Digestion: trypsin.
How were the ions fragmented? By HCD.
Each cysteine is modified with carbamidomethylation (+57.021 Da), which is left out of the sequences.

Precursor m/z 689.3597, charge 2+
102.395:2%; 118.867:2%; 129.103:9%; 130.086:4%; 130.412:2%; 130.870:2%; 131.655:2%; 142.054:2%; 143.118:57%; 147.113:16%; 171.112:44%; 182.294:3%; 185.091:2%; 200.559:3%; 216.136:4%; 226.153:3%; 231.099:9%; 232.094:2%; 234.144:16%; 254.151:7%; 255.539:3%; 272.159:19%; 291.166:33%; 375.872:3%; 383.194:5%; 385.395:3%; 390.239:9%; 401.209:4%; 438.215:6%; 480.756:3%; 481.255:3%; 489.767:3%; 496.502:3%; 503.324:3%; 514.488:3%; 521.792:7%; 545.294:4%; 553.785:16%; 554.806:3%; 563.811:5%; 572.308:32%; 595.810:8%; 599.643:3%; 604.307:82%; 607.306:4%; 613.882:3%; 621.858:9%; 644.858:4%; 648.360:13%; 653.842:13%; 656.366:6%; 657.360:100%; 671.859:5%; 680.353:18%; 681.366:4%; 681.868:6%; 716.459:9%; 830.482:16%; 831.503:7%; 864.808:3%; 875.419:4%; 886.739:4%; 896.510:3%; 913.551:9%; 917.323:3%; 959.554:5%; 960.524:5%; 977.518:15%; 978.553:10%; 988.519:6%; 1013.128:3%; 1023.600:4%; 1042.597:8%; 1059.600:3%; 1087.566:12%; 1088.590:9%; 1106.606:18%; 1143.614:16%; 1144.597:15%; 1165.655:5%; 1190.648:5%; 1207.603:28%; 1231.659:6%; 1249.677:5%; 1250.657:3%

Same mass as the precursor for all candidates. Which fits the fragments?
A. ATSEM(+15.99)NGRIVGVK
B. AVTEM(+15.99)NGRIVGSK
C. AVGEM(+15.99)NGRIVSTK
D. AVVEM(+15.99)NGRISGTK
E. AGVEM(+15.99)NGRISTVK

The answer is B. Matched fragment ions of the b and y series: 2 for A, 15 for B, 5 for C, 5 for D and 3 for E.

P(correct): 99%
Matched peaks: 129.103 y(1)-H2O; 130.086 y(1)-NH3; 143.118 a(2); 147.113 y(1); 171.112 b(2); 216.136 y(2)-H2O; 231.099 TE internal; 234.144 y(2); 254.151 b(3)-H2O; 272.159 b(3); 291.166 y(3); 383.194 b(4)-H2O; 390.239 y(4); 401.209 b(4); 480.756 y(9)-NH3++; 481.255 y(9)-NH3++ M+1; 503.324 y(5); 553.785 y(10)++; 572.308 y(11)-CH4SO++; 604.307 y(11)++; 607.306 b(12)-H2O++; 653.842 y(12)++; 657.360 precursor-CH4SO++; 680.353 precursor-H2O++; 830.482 y(8); 977.518 y(9); 1087.566 b(10); 1143.614 y(11)-CH4SO; 1207.603 y(11)